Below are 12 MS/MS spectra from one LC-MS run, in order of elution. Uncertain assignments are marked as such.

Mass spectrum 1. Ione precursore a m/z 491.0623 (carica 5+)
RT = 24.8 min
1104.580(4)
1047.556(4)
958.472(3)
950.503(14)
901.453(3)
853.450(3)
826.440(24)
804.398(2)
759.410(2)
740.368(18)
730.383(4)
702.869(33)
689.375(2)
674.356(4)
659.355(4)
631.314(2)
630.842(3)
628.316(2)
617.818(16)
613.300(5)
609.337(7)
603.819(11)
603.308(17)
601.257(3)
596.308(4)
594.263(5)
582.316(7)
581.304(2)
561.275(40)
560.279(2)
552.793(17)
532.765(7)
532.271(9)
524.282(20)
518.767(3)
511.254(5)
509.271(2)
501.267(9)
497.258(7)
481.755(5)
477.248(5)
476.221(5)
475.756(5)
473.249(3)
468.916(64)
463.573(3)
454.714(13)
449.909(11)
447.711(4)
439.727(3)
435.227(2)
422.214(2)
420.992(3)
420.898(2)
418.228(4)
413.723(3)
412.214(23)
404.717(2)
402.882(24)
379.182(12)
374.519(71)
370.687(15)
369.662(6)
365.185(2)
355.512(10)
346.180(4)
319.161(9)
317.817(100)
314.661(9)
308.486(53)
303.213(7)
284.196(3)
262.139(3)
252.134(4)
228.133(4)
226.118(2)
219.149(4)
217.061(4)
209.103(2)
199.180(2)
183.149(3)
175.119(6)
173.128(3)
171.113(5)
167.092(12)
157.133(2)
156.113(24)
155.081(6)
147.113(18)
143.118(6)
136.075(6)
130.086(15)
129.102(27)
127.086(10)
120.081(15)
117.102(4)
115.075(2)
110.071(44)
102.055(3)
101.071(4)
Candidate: RRAEDEH[Carbamidomethyl]LGILGPPIHANVGDK (confidence 0.70)
Peak assignments:
147.113	y1
262.139	y2
319.161	y3
418.228	y4
532.271	y5
603.308	y6
740.368	y7
370.687	y7(2+)
853.450	y8
950.503	y9
475.756	y9(2+)
1047.556	y10
524.282	y10(2+)
1104.580	y11
552.793	y11(2+)
609.337	y12(2+)
628.316	b5
314.661	b5(2+)
379.182	b6(2+)
476.221	b7(2+)
317.817	b7(3+)
532.765	b8(2+)
355.512	b8(3+)
561.275	b9(2+)
374.519	b9(3+)
617.818	b10(2+)
412.214	b10(3+)
674.356	b11(2+)
449.909	b11(3+)
702.869	b12(2+)
468.916	b12(3+)
501.267	b13(3+)
129.102	y1-H2O
130.086	y1-NH3
127.086	int. GP-CO
143.118	int. LG-CO
155.081	int. GP
171.113	int. LG
209.103	int. HA
252.134	int. GPP
284.196	int. LGI
422.214	int. HANV
102.055	Imm-E
110.071	Imm-H

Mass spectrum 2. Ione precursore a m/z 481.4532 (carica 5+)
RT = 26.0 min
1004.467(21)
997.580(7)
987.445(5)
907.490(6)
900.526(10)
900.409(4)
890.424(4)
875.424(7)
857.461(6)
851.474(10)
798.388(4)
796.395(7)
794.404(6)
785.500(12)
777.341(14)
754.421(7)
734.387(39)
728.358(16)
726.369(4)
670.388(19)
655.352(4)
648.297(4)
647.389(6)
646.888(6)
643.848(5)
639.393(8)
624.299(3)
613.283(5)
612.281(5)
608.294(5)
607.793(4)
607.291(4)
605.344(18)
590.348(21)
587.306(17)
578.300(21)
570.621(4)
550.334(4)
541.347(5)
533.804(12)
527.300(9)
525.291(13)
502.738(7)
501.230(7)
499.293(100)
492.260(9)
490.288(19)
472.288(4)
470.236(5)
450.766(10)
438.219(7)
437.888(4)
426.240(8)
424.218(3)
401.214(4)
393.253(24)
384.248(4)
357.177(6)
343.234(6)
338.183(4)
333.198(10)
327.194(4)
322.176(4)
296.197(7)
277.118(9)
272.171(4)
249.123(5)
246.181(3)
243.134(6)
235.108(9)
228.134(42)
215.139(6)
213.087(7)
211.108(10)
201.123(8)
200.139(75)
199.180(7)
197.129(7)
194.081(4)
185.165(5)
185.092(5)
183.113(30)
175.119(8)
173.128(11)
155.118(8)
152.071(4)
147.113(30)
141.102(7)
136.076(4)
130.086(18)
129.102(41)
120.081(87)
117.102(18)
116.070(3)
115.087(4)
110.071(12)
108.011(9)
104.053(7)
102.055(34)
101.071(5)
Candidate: unassigned

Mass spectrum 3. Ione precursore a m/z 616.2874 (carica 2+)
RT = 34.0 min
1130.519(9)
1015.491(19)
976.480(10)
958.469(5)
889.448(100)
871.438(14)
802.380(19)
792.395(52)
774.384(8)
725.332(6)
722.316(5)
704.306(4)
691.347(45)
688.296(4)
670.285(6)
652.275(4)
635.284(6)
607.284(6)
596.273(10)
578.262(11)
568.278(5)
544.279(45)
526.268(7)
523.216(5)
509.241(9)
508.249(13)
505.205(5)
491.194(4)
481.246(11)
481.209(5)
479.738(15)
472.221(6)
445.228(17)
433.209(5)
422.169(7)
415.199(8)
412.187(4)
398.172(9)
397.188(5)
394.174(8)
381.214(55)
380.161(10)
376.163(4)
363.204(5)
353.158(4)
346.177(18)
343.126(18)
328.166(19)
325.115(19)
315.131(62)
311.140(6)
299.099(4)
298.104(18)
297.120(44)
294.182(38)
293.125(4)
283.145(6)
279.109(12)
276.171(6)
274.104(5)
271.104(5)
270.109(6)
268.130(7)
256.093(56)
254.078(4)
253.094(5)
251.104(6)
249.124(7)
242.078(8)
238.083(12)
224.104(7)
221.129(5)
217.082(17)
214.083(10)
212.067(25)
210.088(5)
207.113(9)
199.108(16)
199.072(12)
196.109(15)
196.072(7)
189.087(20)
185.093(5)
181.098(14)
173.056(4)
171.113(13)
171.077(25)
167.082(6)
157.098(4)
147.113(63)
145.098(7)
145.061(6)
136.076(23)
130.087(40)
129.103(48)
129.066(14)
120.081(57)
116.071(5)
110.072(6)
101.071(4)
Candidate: TDGS[Dehydrated]PTFYSFK (confidence 0.85)
Mods: dehydration on S4
Matched intensity: 74%
Organism: Mus musculus
Peak assignments:
147.113	y1
294.182	y2
381.214	y3
544.279	y4
691.347	y5
346.177	y5(2+)
792.395	y6
889.448	y7
445.228	y7(2+)
958.469	y8
479.738	y8(2+)
1015.491	y9
508.249	y9(2+)
1130.519	y10
217.082	b2
274.104	b3
343.126	b4
688.296	b7
129.103	y1-H2O
130.087	y1-NH3
276.171	y2-H2O
363.204	y3-H2O
526.268	y4-H2O
774.384	y6-H2O
871.438	y7-H2O
199.072	b2-H2O
256.093	b3-H2O
325.115	b4-H2O
422.169	b5-H2O
523.216	b6-H2O
670.285	b7-H2O
189.087	a2
315.131	a4
607.284	parent-H2O(2+)
145.061	int. DG-CO
167.082	int. S[Dehydrated]P
171.113	int. PT-CO
173.056	int. DG
181.098	int. PT-H2O
199.108	int. PT
221.129	int. TF-CO
224.104	int. GS[Dehydrated]P
242.078	int. DGS[Dehydrated]
249.124	int. TF
251.104	int. YS
268.130	int. S[Dehydrated]PT
283.145	int. FY-CO
311.140	int. FY
380.161	int. FYS-H2O
394.174	int. TFY-H2O
398.172	int. FYS
412.187	int. TFY
415.199	int. S[Dehydrated]PTF
509.241	int. PTFY
596.273	int. PTFYS
120.081	Imm-F
136.076	Imm-Y

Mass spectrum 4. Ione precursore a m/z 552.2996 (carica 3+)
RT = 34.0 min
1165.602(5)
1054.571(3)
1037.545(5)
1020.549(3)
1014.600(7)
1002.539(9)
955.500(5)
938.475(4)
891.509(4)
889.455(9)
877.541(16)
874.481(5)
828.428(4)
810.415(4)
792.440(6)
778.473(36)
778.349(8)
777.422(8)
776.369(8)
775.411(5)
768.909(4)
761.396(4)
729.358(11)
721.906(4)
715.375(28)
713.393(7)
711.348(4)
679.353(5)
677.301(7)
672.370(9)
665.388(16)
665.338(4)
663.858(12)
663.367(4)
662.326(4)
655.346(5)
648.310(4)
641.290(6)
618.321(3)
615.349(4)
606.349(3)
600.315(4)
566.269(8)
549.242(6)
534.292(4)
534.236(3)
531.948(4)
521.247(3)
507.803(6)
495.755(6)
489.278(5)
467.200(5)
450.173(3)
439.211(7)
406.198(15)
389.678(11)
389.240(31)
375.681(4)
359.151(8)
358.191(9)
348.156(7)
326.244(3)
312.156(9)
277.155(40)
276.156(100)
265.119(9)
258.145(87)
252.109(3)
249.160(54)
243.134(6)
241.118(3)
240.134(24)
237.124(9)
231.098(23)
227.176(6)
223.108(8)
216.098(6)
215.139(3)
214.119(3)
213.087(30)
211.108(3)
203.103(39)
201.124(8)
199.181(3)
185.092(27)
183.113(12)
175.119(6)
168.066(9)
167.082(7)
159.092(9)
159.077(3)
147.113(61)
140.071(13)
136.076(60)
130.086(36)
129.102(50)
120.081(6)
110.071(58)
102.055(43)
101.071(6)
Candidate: TE[Dehydrated]VNTNHVLIYIEK (confidence 0.60) or TEVNT[Dehydrated]NHVLIYIEK (confidence 0.15) or T[Dehydrated]EVNTNHVLIYIEK (confidence 0.10)
Organism: Mus musculus
Peak assignments, assuming the first:
147.113	y1
276.156	y2
389.240	y3
665.388	y5
778.473	y6
877.541	y7
1014.600	y8
507.803	y8(2+)
615.349	y10(2+)
672.370	y11(2+)
721.906	y12(2+)
777.422	y13(2+)
213.087	b2
312.156	b3
641.290	b6
778.349	b7
389.678	b7(2+)
439.211	b8(2+)
495.755	b9(2+)
129.102	y1-H2O
130.086	y1-NH3
258.145	y2-H2O
534.292	y4-H2O
606.349	y10-H2O(2+)
663.367	y11-H2O(2+)
663.858	y11-NH3(2+)
713.393	y12-NH3(2+)
768.909	y13-NH3(2+)
185.092	a2
183.113	int. E[Dehydrated]V-CO
199.181	int. LI-CO
211.108	int. E[Dehydrated]V
214.119	int. VN
215.139	int. IE-CO
216.098	int. NT
227.176	int. LI
243.134	int. IE
249.160	int. IY-CO
252.109	int. NH
277.155	int. IY
326.244	int. VLI
406.198	int. YIE
467.200	int. NTNH
102.055	Imm-E
110.071	Imm-H
136.076	Imm-Y

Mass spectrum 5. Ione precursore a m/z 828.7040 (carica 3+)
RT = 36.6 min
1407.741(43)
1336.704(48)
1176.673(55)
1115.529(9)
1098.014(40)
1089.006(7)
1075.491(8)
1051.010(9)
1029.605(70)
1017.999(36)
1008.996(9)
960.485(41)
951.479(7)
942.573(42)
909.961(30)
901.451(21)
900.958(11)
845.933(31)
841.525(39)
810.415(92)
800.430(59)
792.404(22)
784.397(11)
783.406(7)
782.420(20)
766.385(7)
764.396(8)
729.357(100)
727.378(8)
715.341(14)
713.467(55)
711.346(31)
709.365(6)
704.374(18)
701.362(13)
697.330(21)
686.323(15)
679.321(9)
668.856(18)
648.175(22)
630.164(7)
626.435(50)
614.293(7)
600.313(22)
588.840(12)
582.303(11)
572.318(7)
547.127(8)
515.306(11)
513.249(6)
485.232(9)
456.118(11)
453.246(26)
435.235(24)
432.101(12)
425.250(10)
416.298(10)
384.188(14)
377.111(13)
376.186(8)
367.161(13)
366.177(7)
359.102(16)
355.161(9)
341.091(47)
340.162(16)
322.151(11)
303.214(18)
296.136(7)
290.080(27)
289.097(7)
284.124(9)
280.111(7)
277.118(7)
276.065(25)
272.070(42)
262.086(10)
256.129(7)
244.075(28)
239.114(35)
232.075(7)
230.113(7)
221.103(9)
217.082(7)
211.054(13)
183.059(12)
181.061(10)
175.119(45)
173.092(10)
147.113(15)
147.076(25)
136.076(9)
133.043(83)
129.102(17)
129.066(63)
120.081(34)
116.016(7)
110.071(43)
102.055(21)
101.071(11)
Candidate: EC[Carbamidomethyl]C[Carbamidomethyl]DTQD[Dehydrated]SVAC[Carbamidomethyl]FSTQSPLLKR (confidence 0.55) or EC[Carbamidomethyl]C[Carbamidomethyl]DTQDS[Dehydrated]VAC[Carbamidomethyl]FSTQSPLLKR (confidence 0.30)
Organism: Mus musculus
Peak assignments, assuming the first:
175.119	y1
303.214	y2
416.298	y3
626.435	y5
713.467	y6
841.525	y7
942.573	y8
1029.605	y9
515.306	y9(2+)
1176.673	y10
588.840	y10(2+)
1336.704	y11
668.856	y11(2+)
1407.741	y12
704.374	y12(2+)
845.933	y15(2+)
909.961	y16(2+)
960.485	y17(2+)
1017.999	y18(2+)
1098.014	y19(2+)
290.080	b2
900.958	y16-H2O(2+)
901.451	y16-NH3(2+)
951.479	y17-H2O(2+)
1008.996	y18-H2O(2+)
1089.006	y19-H2O(2+)
272.070	b2-H2O
432.101	b3-H2O
547.127	b4-H2O
648.175	b5-H2O
102.055	a1
262.086	a2
217.082	int. DT
230.113	int. TQ
232.075	int. AC[Carbamidomethyl]
276.065	int. C[Carbamidomethyl]D
284.124	int. D[Dehydrated]SV
355.161	int. D[Dehydrated]SVA
359.102	int. C[Carbamidomethyl]DT-H2O
377.111	int. C[Carbamidomethyl]DT
101.071	Imm-Q
120.081	Imm-F
133.043	Imm-C(cam)

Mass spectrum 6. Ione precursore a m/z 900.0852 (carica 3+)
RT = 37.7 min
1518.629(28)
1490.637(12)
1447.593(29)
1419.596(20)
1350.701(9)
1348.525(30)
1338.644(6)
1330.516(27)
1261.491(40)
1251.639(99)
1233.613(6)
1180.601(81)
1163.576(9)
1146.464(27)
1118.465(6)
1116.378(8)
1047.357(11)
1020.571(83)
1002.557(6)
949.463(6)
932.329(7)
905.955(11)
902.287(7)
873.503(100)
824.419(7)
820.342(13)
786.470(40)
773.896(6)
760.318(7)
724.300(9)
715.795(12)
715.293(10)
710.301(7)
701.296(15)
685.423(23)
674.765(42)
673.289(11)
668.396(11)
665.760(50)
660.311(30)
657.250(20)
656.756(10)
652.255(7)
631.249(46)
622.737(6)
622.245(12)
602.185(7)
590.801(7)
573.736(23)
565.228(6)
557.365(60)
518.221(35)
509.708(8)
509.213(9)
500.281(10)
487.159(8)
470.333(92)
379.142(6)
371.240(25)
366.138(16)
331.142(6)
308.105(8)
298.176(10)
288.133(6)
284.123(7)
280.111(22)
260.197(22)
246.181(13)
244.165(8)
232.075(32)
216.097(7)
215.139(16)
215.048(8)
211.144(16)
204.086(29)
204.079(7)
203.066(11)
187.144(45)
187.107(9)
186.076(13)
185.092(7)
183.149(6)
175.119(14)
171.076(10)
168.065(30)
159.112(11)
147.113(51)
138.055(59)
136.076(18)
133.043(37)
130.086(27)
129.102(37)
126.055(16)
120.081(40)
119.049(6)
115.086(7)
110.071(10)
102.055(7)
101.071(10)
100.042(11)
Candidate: TLREC[Carbamidomethyl]C[Carbamidomethyl]D[Dehydrated]TQDSVAC[Carbamidomethyl]FSTQSPLLK (confidence 0.60) or TLREC[Carbamidomethyl]C[Carbamidomethyl]DT[Dehydrated]QDSVAC[Carbamidomethyl]FSTQSPLLK (confidence 0.25)
Organism: Mus musculus
Peak assignments, assuming the first:
147.113	y1
260.197	y2
187.144	y3(2+)
470.333	y4
557.365	y5
685.423	y6
786.470	y7
873.503	y8
1020.571	y9
1180.601	y10
590.801	y10(2+)
1251.639	y11
1350.701	y12
215.139	b2
371.240	b3
500.281	b4
660.311	b5
820.342	b6
509.708	b8(2+)
1146.464	b9
573.736	b9(2+)
1261.491	b10
631.249	b10(2+)
1348.525	b11
674.765	b11(2+)
1447.593	b12
724.300	b12(2+)
1518.629	b13
129.102	y1-H2O
130.086	y1-NH3
668.396	y6-NH3
1002.557	y9-H2O
1163.576	y10-NH3
565.228	b9-NH3(2+)
622.245	b10-H2O(2+)
622.737	b10-NH3(2+)
1330.516	b11-H2O
665.760	b11-H2O(2+)
715.293	b12-H2O(2+)
1118.465	a9
1419.596	a12
1490.637	a13
159.112	int. SV-CO
183.149	int. PL-CO
185.092	int. SP
187.107	int. SV
203.066	int. DS
204.079	int. AC[Carbamidomethyl]-CO
211.144	int. PL
216.097	int. QS
232.075	int. AC[Carbamidomethyl]
280.111	int. C[Carbamidomethyl]F-CO
298.176	int. SPL
308.105	int. C[Carbamidomethyl]F
331.142	int. VAC[Carbamidomethyl]
379.142	int. AC[Carbamidomethyl]F
487.159	int. C[Carbamidomethyl]D[Dehydrated]TQ
101.071	Imm-Q
102.055	Imm-E
120.081	Imm-F
133.043	Imm-C(cam)
715.795	b12-H2O(2+) 13C

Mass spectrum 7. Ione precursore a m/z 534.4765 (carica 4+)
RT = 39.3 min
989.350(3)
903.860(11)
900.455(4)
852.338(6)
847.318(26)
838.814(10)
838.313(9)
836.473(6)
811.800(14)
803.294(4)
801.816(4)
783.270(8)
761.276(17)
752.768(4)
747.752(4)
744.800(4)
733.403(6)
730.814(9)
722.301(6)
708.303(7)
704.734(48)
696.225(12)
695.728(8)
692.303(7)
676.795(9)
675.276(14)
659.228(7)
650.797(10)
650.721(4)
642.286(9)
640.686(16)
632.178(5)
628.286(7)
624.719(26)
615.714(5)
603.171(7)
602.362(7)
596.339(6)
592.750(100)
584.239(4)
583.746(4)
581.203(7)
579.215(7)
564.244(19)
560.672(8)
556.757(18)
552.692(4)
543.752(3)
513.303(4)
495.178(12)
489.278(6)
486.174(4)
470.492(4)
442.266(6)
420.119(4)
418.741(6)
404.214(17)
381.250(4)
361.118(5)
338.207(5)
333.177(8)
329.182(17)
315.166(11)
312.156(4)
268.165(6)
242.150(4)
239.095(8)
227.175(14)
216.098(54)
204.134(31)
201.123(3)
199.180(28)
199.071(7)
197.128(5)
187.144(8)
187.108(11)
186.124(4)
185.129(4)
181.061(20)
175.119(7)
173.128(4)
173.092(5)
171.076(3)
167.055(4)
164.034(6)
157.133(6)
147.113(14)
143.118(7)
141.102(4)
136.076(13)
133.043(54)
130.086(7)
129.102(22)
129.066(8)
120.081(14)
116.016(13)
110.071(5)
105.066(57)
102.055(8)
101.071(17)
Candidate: no peptide assigned

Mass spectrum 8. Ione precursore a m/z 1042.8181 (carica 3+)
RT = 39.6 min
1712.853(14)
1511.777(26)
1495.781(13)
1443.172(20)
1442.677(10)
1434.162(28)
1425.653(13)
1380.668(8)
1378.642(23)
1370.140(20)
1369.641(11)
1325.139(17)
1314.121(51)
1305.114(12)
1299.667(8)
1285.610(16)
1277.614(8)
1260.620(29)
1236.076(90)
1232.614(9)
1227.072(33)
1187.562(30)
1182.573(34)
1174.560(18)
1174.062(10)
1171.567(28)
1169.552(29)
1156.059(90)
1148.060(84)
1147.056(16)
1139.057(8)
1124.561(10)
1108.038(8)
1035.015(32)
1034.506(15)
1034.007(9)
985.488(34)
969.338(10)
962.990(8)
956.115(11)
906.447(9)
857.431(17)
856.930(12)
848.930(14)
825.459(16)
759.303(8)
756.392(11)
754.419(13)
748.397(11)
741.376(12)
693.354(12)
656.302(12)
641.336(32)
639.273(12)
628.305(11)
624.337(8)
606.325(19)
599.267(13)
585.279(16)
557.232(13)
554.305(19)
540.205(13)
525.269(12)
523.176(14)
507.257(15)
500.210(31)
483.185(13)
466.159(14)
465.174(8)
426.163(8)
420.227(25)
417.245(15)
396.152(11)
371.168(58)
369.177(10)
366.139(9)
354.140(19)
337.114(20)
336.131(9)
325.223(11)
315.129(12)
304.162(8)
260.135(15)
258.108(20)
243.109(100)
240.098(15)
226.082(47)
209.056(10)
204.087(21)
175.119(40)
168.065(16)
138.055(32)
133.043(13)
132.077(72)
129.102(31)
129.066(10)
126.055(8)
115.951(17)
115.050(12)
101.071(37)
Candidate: NQQEGVC[Carbamidomethyl]P[Oxidation]EGSIDNSPVKWC[Carbamidomethyl]ALSHLER (confidence 0.75)
Peak assignments:
175.119	y1
304.162	y2
417.245	y3
554.305	y4
641.336	y5
754.419	y6
825.459	y7
985.488	y8
1171.567	y9
1299.667	y10
1495.781	y12
748.397	y12(2+)
848.930	y14(2+)
906.447	y15(2+)
962.990	y16(2+)
1035.015	y18(2+)
1156.059	y20(2+)
1236.076	y21(2+)
1285.610	y22(2+)
1314.121	y23(2+)
1378.642	y24(2+)
1442.677	y25(2+)
243.109	b2
371.168	b3
500.210	b4
557.232	b5
656.302	b6
1147.056	y20-H2O(2+)
1227.072	y21-H2O(2+)
1305.114	y23-H2O(2+)
1369.641	y24-H2O(2+)
1370.140	y24-NH3(2+)
1434.162	y25-NH3(2+)
226.082	b2-NH3
354.140	b3-NH3
483.185	b4-NH3
540.205	b5-NH3
639.273	b6-NH3
628.305	a6
240.098	int. QE-H2O
258.108	int. QE
315.129	int. QEG
325.223	int. PVK
101.071	Imm-Q
133.043	Imm-C(cam)
1443.172	y25(2+) 13C

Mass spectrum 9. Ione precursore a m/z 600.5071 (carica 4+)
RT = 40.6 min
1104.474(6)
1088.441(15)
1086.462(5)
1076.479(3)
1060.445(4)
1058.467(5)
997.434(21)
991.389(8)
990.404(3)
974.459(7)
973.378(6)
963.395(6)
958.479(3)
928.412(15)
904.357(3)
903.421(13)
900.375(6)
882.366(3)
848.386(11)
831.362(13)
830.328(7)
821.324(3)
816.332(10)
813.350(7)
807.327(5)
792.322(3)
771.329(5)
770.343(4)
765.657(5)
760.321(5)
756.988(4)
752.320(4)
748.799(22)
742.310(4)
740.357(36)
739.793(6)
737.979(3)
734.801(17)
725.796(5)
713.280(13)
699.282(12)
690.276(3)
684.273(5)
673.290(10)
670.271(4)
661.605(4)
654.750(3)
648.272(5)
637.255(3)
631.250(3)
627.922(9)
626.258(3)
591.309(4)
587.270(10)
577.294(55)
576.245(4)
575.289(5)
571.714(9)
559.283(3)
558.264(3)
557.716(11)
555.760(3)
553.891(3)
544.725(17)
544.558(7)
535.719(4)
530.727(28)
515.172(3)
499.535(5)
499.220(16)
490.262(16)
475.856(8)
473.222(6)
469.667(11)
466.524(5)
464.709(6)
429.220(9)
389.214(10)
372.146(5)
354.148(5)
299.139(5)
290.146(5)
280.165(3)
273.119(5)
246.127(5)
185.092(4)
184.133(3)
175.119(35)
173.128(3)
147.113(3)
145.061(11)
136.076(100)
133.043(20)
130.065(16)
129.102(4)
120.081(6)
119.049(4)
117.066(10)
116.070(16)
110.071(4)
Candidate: unassigned

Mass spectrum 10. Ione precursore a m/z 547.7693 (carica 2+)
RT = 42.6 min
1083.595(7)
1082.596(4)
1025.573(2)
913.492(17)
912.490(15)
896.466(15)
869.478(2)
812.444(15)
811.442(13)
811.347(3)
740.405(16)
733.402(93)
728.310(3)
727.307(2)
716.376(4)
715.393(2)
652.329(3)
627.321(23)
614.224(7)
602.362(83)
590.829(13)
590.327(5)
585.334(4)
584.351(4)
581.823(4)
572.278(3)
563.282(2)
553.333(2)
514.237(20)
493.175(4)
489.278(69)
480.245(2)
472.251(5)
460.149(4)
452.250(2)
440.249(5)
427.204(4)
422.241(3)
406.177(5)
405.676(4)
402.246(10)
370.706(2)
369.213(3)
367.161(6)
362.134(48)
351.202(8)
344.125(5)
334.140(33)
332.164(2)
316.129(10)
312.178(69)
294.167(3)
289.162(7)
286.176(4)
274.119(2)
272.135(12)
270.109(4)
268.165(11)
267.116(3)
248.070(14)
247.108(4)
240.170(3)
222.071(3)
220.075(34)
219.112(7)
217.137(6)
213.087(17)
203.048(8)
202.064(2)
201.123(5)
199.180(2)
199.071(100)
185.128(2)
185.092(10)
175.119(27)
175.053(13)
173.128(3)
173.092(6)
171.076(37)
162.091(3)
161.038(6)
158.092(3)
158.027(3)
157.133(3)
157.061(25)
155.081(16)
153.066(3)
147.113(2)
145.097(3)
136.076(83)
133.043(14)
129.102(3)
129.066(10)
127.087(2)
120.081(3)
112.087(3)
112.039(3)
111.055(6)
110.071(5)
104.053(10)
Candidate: [Delta:H(2)C(2)]-DGYMLSLNR (confidence 0.85)
Mods: an acetaldehyde adduct on the N-terminus
Matched intensity: 54%
Organism: Mus musculus
Peak assignments:
175.119	y1
289.162	y2
402.246	y3
489.278	y4
602.362	y5
733.402	y6
896.466	y7
199.071	b2
362.134	b3
493.175	b4
158.092	y1-NH3
272.135	y2-NH3
472.251	y4-NH3
584.351	y5-H2O
585.334	y5-NH3
715.393	y6-H2O
716.376	y6-NH3
344.125	b3-H2O
171.076	a2
334.140	a3
173.128	int. LS-CO
201.123	int. LS
332.164	int. MLS
104.053	Imm-M
112.087	Imm-R-NH3
136.076	Imm-Y

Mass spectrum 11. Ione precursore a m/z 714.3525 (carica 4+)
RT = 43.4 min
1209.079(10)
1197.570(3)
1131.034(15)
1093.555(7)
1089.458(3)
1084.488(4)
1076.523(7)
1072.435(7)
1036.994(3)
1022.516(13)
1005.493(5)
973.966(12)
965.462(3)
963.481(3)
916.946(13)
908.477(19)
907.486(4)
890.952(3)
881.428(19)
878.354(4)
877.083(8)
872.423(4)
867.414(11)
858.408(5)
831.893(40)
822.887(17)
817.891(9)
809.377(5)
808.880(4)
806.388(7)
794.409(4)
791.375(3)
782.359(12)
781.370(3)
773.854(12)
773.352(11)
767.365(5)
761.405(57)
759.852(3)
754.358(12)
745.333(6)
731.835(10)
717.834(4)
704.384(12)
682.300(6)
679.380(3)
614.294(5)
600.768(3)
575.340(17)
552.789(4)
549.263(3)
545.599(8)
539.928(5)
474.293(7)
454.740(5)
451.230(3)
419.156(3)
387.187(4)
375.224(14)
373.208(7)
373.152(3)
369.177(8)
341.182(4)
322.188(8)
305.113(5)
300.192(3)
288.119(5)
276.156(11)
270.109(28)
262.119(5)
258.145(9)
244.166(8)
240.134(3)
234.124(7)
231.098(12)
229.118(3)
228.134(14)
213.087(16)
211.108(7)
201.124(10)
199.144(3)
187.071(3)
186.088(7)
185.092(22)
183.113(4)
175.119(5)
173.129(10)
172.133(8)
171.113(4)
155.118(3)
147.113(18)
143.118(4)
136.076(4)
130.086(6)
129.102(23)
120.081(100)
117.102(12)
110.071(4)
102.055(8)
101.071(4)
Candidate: [Formyl]-EFNSDKEGHKYVTVVANFGETVVEK (confidence 0.80)
Peak assignments:
147.113	y1
276.156	y2
375.224	y3
474.293	y4
575.340	y5
704.384	y6
761.405	y7
908.477	y8
454.740	y8(2+)
1022.516	y9
1093.555	y10
305.113	b2
419.156	b3
878.354	b7
1072.435	b9
600.768	b10(2+)
682.300	b11(2+)
731.835	b12(2+)
782.359	b13(2+)
831.893	b14(2+)
881.428	b15(2+)
916.946	b16(2+)
973.966	b17(2+)
129.102	y1-H2O
130.086	y1-NH3
258.145	y2-H2O
1005.493	y9-NH3
1076.523	y10-NH3
773.352	b13-H2O(2+)
822.887	b14-H2O(2+)
872.423	b15-H2O(2+)
965.462	b17-NH3(2+)
143.118	int. VA-CO
171.113	int. VA
173.129	int. VT-CO
183.113	int. VT-H2O
186.088	int. AN
187.071	int. EG
199.144	int. VV
201.124	int. VT
211.108	int. VE-H2O
213.087	int. ET-H2O
229.118	int. VE
231.098	int. ET
234.124	int. FN-CO
262.119	int. FN
270.109	int. GET-H2O
288.119	int. GET
300.192	int. VTV
387.187	int. GETV
102.055	Imm-E
110.071	Imm-H
120.081	Imm-F
136.076	Imm-Y
773.854	b13-H2O(2+) 13C

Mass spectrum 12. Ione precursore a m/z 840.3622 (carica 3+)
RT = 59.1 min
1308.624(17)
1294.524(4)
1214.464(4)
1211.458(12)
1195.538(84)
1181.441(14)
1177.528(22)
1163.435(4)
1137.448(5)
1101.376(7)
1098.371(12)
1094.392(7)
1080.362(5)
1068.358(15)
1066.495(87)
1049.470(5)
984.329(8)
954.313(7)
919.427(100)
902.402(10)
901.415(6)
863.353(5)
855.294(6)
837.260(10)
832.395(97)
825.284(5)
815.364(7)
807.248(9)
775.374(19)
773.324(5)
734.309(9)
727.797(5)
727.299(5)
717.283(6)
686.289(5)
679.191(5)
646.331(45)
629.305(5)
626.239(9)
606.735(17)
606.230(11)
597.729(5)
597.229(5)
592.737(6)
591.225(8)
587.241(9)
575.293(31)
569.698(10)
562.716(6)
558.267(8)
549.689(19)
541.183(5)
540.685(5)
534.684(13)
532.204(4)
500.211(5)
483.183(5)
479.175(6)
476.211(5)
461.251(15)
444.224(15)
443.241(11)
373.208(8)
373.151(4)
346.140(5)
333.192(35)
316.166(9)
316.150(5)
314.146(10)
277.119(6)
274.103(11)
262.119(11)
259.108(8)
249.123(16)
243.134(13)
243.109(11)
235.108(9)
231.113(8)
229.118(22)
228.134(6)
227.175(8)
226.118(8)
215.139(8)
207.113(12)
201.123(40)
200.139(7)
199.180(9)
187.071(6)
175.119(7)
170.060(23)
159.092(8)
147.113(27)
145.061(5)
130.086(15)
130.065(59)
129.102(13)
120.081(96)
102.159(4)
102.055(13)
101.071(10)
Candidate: DLSPQDQFNLIEFSGEANQWK, carrying an iron(III) ion in place of three protons (+52.911 Da) at an undetermined site (confidence 0.90)
Organism: Mus musculus
Peak assignments:
147.113	y1
333.192	y2
461.251	y3
575.293	y4
646.331	y5
775.374	y6
832.395	y7
919.427	y8
1066.495	y9
1195.538	y10
1308.624	y11
229.118	b2
316.150	b3
837.260	b7
984.329	b8
1098.371	b9
1211.458	b10
129.102	y1-H2O
130.086	y1-NH3
316.166	y2-NH3
443.241	y3-H2O
444.224	y3-NH3
558.267	y4-NH3
629.305	y5-NH3
815.364	y7-NH3
901.415	y8-H2O
902.402	y8-NH3
1049.470	y9-NH3
1177.528	y10-H2O
1080.362	b9-H2O
201.123	a2
145.061	int. SG
187.071	int. GE
199.180	int. LI-CO
200.139	int. NL-CO
207.113	int. FS-CO
215.139	int. IE-CO
226.118	int. PQ
227.175	int. LI
228.134	int. NL
235.108	int. FS
243.109	int. NQ
243.134	int. IE
249.123	int. EF-CO
259.108	int. EF-H2O
262.119	int. FN
274.103	int. SGE
277.119	int. EF
314.146	int. ANQ
101.071	Imm-Q
102.055	Imm-E
120.081	Imm-F
159.092	Imm-W

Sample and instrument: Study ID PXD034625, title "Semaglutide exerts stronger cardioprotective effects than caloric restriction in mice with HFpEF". Organism(s): Mus musculus. Proteins from plasma digested with trypsin, peptides fractionated offline (Dionex Ultimate 3000), separated by Easy-nLC 1200 and measured on Orbitrap Exploris 480 or Q Exactive HF; DDA library runs, DIA for samples. Recorded for this sample: material: blood plasma. The sample was digested using trypsin. Fragmentation = HCD.